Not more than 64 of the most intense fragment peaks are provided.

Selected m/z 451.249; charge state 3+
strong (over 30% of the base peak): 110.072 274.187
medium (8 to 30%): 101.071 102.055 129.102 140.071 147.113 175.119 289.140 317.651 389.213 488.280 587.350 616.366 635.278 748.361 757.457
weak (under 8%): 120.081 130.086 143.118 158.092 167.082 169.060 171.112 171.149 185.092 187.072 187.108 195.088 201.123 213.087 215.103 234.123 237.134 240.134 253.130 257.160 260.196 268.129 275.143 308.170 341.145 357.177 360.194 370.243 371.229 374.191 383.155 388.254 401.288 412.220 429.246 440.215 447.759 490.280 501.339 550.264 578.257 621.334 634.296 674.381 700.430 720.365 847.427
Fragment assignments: 274.187 y2+, 110.072 imm H, 175.119 y1+, 757.457 y7+, 317.651 b6-H2O++, 389.213 y3+, 488.280 y4+, 635.278 b6-NH3+, 587.350 y5+, 289.140 b5-H2O++, 748.361 b7-NH3+, 101.071 a1+, 102.055 imm E, 257.160 y2-NH3+, 578.257 b5-NH3+, 440.215 b4-H2O+, 374.191 b7-H2O++, 143.118 GL-CO internal, 158.092 y1-NH3+, 341.145 b3-H2O+, 195.088 HG internal, 447.759 y8++, 237.134 VH internal, 634.296 b6-H2O+, 187.108 VD-CO internal, 847.427 b8-NH3+, 213.087 b2-NH3+, 308.170 HGL internal, 171.112 GL internal, 215.103 VD internal, 700.430 y6+
First choice: QTEVHGLVVDVR
Posterior probability: 0.99
Modified residues: none
Molecular formula: C58H98N18O19
Monoisotopic mass: 1350.7256 Da
Bonds covered: 8 of 11
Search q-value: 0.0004
Order not fixed by the main ion series: Q1-V4

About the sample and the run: Protease for the digest: trypsin. Instrument: Q Exactive.